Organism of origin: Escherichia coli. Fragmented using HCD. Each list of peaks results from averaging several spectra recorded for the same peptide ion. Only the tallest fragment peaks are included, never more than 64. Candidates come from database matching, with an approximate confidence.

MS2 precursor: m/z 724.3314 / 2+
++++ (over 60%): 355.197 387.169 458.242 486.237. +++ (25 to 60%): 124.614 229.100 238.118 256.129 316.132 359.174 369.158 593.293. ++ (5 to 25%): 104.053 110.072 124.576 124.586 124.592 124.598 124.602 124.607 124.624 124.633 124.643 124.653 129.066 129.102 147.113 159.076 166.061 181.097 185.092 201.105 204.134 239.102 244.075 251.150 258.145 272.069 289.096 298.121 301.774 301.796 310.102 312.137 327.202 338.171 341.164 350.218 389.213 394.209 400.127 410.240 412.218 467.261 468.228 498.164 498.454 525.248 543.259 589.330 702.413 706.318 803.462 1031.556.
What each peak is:
272.069	b2
589.330	y6
104.053	imm(M)
258.145	y3-NH3
389.213	y4
803.462	y8
129.102	y1-H2O
702.413	y7
204.134	y2
244.075	a2
147.113	y1
498.164	b4
Peptide: Q[Gln->pyro-Glu]C[Carbamidomethyl]EPM[Oxidation]TITVNAGK
Probability: 0.90
Modified residues: cyclisation to pyroglutamate on Q1, carbamidomethylation on C2 and oxidation on M5
Theoretical neutral mass: 1446.6483 Da
Bonds covered: 8 of 12
Source protein: Iron uptake system component EfeO (efeO, P0AB24)
Location: 40-52
Residues whose order the peaks leave open: Q1-C2, E3-P4, T8-V9, N10-A11